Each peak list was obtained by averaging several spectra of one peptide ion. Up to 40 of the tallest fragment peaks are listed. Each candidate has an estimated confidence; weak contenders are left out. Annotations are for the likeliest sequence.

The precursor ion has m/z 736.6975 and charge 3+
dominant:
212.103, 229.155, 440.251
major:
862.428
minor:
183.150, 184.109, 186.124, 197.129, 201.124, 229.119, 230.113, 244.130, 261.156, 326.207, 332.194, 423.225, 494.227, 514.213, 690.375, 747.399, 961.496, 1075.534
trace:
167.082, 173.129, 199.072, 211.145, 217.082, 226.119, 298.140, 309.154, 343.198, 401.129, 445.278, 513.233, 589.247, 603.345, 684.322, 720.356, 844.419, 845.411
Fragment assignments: 862.43 [y9]; 747.40 [y8]; 332.19 [y3]; 961.50 [y10]; 201.12 [a2]; 1075.53 [y11]; 514.21 [b5-H2O]; 229.12 [b2]; 261.16 [y2]; 244.13 [y2-NH3]; 690.38 [y7]; 844.42 [y9-H2O]; 343.20 [int GTIA]; 298.14 [b3-H2O]; 684.32 [b7-H2O]; 603.35 [y6]; 845.41 [y9-H2O+i]; 445.28 [y4]
Peptide matches: {"IDSDTLGLNGFNVN[+0.9840]GSGTIANK": "probable, 90%"}
PTMs: deamidation on N14 | Formula: C93H150N26O36 | Monoisotopic mass: 2207.0706 Da | Explained intensity: 30% | Backbone bonds with an ion: 10 of 21 | Residues whose order the peaks leave open: I1-D2, S3-F11, G17-T18, N21-K22

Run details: The analysed material came from Escherichia coli. Ions fragmented via HCD.